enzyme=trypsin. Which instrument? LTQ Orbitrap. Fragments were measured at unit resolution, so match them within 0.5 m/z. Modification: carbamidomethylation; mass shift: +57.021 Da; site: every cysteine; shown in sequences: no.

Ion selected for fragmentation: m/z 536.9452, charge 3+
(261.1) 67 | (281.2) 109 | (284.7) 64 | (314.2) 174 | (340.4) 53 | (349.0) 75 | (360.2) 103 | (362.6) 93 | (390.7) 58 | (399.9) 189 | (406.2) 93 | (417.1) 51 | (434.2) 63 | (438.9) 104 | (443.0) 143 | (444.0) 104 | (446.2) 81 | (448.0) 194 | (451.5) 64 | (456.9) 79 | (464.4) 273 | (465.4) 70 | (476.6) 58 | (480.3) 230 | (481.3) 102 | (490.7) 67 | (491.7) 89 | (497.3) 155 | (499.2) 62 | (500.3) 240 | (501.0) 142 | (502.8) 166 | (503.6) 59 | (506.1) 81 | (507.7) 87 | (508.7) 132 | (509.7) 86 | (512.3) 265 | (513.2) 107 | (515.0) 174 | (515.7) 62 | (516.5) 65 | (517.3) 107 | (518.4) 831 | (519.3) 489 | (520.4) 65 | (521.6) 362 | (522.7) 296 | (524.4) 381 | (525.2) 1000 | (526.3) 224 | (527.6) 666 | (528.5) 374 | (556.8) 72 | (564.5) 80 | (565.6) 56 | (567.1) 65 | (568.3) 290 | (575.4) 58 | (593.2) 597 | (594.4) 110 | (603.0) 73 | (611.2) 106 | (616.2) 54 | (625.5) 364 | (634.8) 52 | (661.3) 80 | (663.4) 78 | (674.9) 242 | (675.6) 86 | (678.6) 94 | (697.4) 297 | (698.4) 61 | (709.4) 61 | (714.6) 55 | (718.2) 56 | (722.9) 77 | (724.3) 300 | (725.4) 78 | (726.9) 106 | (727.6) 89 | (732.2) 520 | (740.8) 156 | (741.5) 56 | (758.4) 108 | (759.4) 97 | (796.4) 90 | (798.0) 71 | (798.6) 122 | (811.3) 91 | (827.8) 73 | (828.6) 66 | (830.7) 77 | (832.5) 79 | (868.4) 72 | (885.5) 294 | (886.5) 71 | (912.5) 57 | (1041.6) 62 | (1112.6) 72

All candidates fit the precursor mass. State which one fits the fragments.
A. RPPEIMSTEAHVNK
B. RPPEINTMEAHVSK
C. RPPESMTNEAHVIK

(A)
The number of matched b and y ions is 30 for A, 8 for B and 15 for C.

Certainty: almost certain
What each peak is: 261.1: y2+, 284.7: y5++, 360.2: y3+, 362.6: b6++, 399.9: y7++, 406.2: b7++, 456.9: b8++, 480.3: b4+, 481.3: b4+ 13C, 497.3: y4+, 508.7: y9++, 512.3: b9-H2O++, 521.6: b9++, 568.3: y5+, 575.4: b5-H2O+, 593.2: b5+, 594.4: b5+ 13C, 625.5: b11++, 674.9: b12++, 678.6: y12++, 697.4: y6+, 698.4: y6+ 13C, 724.3: b6+, 725.4: b6+ 13C, 726.9: y13++, 732.2: b13++, 811.3: b7+, 868.4: y8-NH3+, 885.5: y8+, 886.5: y8+ 13C, 912.5: b8+, 1041.6: b9+, 1112.6: b10+